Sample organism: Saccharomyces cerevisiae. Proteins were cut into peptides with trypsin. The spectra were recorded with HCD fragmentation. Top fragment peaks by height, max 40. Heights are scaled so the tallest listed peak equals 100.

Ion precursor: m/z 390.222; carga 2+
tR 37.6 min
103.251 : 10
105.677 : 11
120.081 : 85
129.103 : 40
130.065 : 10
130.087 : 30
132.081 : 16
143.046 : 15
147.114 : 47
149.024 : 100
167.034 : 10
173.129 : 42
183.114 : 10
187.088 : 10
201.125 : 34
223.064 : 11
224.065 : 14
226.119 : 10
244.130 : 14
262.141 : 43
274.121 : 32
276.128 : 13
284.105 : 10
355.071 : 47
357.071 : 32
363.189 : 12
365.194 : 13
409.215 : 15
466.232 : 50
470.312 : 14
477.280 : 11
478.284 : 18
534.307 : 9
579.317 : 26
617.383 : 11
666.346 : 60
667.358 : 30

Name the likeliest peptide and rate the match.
{"LSIGFDK": "99%"}

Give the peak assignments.
y_1	147.114
y_2	262.141
y_3	409.215
y_4	466.232
y_5	579.317
y_6	666.346
b_2	201.125
y_1-H2O	129.103
y_1-NH3	130.087
y_2-H2O	244.130
b_2-H2O	183.114
a_2	173.129
immonium F	120.081

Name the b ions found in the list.
b2.

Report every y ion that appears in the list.
y1, y2, y3, y4, y5 and y6.